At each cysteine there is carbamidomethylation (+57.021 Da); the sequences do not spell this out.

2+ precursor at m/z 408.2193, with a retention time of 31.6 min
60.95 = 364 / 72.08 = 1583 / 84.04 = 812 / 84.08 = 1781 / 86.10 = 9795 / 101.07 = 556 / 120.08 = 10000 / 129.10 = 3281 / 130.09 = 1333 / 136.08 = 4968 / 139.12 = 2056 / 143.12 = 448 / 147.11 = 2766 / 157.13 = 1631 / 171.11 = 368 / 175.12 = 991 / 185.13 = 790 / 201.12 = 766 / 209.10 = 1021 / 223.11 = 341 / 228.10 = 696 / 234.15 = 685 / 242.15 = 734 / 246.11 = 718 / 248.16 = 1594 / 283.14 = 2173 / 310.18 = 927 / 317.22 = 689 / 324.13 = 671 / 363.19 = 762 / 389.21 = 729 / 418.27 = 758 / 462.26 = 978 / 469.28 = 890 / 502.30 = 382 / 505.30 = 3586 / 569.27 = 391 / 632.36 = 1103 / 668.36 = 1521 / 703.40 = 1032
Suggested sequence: FYSTGLK
Confidence in the match: firm, 99%
Mods: none; Calculated mass: 814.4225 Da; Share of listed intensity explained: 68%; Backbone bonds with an ion: 5 of 6; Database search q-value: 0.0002; Source protein: ribose-phosphate diphosphokinase (prs, A0A0B7GTB7); Residues: 255-261; Measured neutral mass: 814.424 Da; Order not fixed by the main ion series: G5-L6
Peak assignments:
  84.08 imm K-17
  86.10 imm L/I
  120.08 imm F
  129.10 y1-18
  130.09 y1-17
  136.08 imm Y
  143.12 GL-28 internal
  147.11 y1
  171.11 GL internal
  201.12 y4-17(2+)
  228.10 STG-18 internal
  246.11 STG internal
  283.14 a2
  317.22 y3
  418.27 y4
  505.30 y5
  668.36 y6

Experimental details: Cell pellets lysed in SDS/DTT with heating and sonication, FASP digestion with trypsin, desalted; nanoLC on a 50 cm C18 column with a 90 min gradient; Q Exactive data-dependent top-10 HCD. Sample conditions: organism: Treponema phagedenis; material: cell pellet. Digestion of the proteins employed trypsin. Mass spectrometer used: Q Exactive.